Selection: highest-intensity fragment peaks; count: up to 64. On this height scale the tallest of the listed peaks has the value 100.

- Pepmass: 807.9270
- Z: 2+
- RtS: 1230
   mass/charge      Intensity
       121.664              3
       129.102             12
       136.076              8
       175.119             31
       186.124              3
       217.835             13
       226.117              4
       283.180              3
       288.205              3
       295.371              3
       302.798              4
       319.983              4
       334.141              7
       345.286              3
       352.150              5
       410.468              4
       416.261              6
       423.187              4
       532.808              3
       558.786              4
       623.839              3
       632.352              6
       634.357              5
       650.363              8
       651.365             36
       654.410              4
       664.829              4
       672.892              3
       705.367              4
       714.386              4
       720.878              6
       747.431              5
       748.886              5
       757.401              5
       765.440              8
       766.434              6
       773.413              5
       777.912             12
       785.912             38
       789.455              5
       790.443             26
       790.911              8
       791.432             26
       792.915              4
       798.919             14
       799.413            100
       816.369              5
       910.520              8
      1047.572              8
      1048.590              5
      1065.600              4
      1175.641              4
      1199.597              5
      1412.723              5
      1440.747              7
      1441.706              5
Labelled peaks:
136.076 → imm. Y
175.119 → y1
288.205 → y2
334.141 → b3-H2O
352.150 → b3
416.261 → y3
423.187 → b4
532.808 → y8^2+
623.839 → y10-NH3^2+
632.352 → y10^2+
654.410 → y5-NH3
705.367 → y11-NH3^2+
720.878 → b12^2+
748.886 → y12-NH3^2+
757.401 → y12^2+
798.919 → p-H2O^2+
799.413 → p-NH3^2+
816.369 → b7
910.520 → y7-NH3
1047.572 → y8-NH3
1175.641 → y9-NH3
1199.597 → b10
1440.747 → b12
Best hit: TSYAQHQQVRQIR
Match confidence: 0.99
Modifications: none
Theoretical neutral mass: 1613.8386 Da
Precursor error: +0.5 ppm
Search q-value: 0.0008
Observed mass: 1613.839 Da
Order taken from the database: S2-Y3, H6-Q7, Q8-R10

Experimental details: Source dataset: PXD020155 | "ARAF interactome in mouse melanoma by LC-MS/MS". Sample from Mus musculus. The sample was digested using trypsin. Fragmentation: HCD; instrument: Q Exactive HF-X.